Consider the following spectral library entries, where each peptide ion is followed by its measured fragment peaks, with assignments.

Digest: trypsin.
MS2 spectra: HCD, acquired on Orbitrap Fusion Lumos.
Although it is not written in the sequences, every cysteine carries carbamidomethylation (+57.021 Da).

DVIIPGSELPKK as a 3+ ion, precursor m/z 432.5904
98.985 3
102.056 2 imm E
104.053 2
110.072 3
120.081 22
127.087 9 internal-PG-CO
129.103 25 y1-H2O
130.087 9 y1-NH3
136.076 17
142.087 7
143.119 4
147.114 16 y1
155.082 5 internal-PG
169.098 5
173.129 4
175.120 7
183.114 2
185.166 4
187.109 100 a2
187.145 5
191.119 3
199.181 34 internal-II-CO
200.140 6
201.124 3
215.104 19 b2
215.140 3
217.138 2
219.150 5
226.156 13 internal-PK
227.176 8 internal-II
242.115 2 internal-PGS
242.151 2
249.125 2
249.161 2
260.198 4
275.209 2 y2
283.146 5
288.205 2
328.189 8 b3
371.158 5 internal-PGSE
372.263 17 y3
402.248 2
419.248 9 y8-H2O 2+
428.253 72 y8 2+
456.248 3
466.232 2
475.279 2
484.243 7 internal-PGSEL
484.795 3 y9 2+
485.347 4 y4
531.328 6
549.317 7
580.334 2
619.348 2
646.380 2
673.439 4
696.386 2
701.423 5 y6
709.391 4
727.403 2
751.402 4
758.444 17 y7
802.481 4
855.497 31 y8
Conf.: firm

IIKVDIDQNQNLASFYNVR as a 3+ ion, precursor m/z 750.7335
120.081 34 imm F
129.103 43
136.076 31 imm Y
147.113 9
157.134 16 internal-LA-CO
159.092 11
169.134 44 b3-H2O 2+
175.120 18 y1
185.129 11 internal-LA
197.129 10
199.181 41 a2
200.140 10 internal-NL-CO
201.124 11
207.113 15 internal-SF-CO
215.140 26
217.138 47
227.176 22 b2
228.135 8 internal-NL
235.109 17 internal-SF
243.110 8 internal-QN
244.094 9 internal-DQ
245.133 19
306.146 36 internal-ASF
377.147 8
388.232 8 y3
391.236 19
414.164 9
419.231 22 internal-LASF
456.284 8 internal-IKVD
551.296 23 y4
569.368 8 b5
641.346 13 b11 2+
682.453 10 b6
685.835 8
698.370 25 y5
742.379 10
752.909 12
785.397 85 y6
815.909 8
816.412 12
856.434 100 y7
867.426 8
870.471 44
873.424 13
883.432 29
897.438 8
925.536 8 b8
930.446 21
948.453 9
953.481 10
969.518 26 y8
971.520 54
978.952 9
979.453 16
995.475 8
1003.982 54
1008.957 8
1012.520 7 y17 2+
1058.558 8
1069.504 12
1077.521 7
1083.561 30 y9
1084.595 49
1326.653 7
Conf.: firm

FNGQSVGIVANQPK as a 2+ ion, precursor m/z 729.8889
101.071 7 imm Q
120.081 70 imm F
129.103 18 y1-H2O
130.087 5 y1-NH3
136.076 17
147.113 10 y1
169.098 5
171.077 12
172.072 8 internal-NG
175.120 18
186.088 10 internal-GQ
187.145 9
189.088 5
215.140 5
217.098 14
219.150 6
226.156 5 y2-H2O
234.124 6 a2
244.167 36 y2
245.093 14 b2-NH3
255.110 6 internal-GQS-H2O
262.120 33 b2
270.182 5 internal-VGI
273.120 6 internal-GQS
288.204 47
290.147 6
297.157 5 internal-QSV-H2O
299.140 5
300.132 6 internal-NGQ
301.131 5 b3-H2O
315.168 5 internal-QSV
319.141 28 b3
335.136 5
336.168 12
352.127 6
354.215 6 y3-H2O
355.199 10 y3-NH3
372.226 7 y3
413.216 6 internal-VANQ
430.174 10 b4-NH3
447.201 7 b4
469.243 6 y4-NH3
486.269 15 y4
496.758 10
499.196 7
517.208 5 b5-NH3
540.280 6 y5-NH3
557.306 32 y5
566.297 6
583.322 8
598.266 5
613.369 20
656.375 44 y6
721.819 5
769.458 12 y7
809.454 5 y8-NH3
826.481 100 y8
895.454 7
918.432 7
925.549 29 y9
945.456 5
1010.482 10
1012.582 39 y10
1197.662 14 y12
Conf.: firm